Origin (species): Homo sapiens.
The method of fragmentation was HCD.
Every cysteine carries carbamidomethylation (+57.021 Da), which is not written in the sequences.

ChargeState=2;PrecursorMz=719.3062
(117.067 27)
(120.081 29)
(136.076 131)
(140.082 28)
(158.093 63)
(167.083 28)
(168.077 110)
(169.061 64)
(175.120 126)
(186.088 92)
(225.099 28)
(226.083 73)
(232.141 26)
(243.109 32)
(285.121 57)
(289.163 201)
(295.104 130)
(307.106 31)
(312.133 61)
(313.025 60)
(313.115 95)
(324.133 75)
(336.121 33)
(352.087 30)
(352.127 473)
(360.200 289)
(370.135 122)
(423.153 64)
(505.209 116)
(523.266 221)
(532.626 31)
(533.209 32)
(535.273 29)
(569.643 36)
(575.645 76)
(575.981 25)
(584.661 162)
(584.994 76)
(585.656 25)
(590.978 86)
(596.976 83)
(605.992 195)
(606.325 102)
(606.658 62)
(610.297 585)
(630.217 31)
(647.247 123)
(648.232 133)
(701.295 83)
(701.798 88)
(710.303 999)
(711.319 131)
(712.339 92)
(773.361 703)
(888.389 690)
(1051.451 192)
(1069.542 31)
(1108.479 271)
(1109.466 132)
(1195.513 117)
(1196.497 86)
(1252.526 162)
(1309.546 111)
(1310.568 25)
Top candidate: QGGSGYDYSYAGGR [very strong, 99%]
Elemental formula: C61H84N18O23 | Cleavages seen: 13 of 13 | Protein: Heterogeneous nuclear ribonucleoprotein K (HNRNPK, P61978) | Protein positions: 364-377 | Taxon: Homo sapiens
Matched peaks: 175.120 (y1), 232.141 (y2), 289.163 (y3), 360.200 (y4), 523.266 (y5), 610.297 (y6), 773.361 (y7), 888.389 (y8), 1051.451 (y9), 1108.479 (y10), 1195.513 (y11), 1252.526 (y12), 1309.546 (y13), 186.088 (b2), 243.109 (b3), 168.077 (b2-18), 169.061 (b2-17), 225.099 (b3-18), 226.083 (b3-17), 312.133 (b4-18), 313.115 (b4-17), 370.135 (b5-17), 647.247 (b7-18), 648.232 (b7-17), 158.093 (a2), 710.303 (precursor-18^2), 336.121 (GYD internal), 423.153 (SGYD internal), 136.076 (Imm-Y)